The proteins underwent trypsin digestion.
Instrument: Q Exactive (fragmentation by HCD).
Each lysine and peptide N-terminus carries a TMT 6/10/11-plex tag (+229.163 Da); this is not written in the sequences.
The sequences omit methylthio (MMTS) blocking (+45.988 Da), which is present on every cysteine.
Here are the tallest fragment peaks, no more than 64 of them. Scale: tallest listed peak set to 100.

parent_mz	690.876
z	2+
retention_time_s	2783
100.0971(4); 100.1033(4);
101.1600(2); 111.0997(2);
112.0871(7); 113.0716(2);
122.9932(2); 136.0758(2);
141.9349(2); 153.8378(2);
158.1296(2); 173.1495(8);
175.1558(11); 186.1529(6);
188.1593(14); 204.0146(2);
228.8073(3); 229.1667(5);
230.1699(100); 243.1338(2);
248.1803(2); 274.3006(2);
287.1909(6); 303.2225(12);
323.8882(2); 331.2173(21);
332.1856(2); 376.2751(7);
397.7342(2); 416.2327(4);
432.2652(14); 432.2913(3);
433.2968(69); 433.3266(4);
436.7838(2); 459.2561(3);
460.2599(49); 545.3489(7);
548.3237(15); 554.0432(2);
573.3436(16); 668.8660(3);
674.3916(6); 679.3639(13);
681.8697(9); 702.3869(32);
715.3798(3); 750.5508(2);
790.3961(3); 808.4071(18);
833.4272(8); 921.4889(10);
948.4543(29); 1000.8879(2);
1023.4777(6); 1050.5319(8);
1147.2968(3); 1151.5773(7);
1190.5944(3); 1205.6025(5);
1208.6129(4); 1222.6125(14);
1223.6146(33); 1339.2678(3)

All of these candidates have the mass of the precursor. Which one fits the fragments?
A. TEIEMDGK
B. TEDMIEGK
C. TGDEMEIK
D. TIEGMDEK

Candidate A.

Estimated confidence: near certain
Annotation:
- 230.1699: whole tag
- 243.1338: EI internal
- 303.2225: a1
- 331.2173: b1
- 376.2751: y1
- 432.2652: a2
- 433.2968: y2
- 460.2599: b2
- 545.3489: a3
- 548.3237: y3
- 573.3436: b3
- 674.3916: a4
- 679.3639: y4
- 681.8697: parent-H2O^2
- 702.3869: b4
- 790.3961: y5-H2O
- 808.4071: y5
- 833.4272: b5
- 921.4889: y6
- 948.4543: b6
- 1050.5319: y7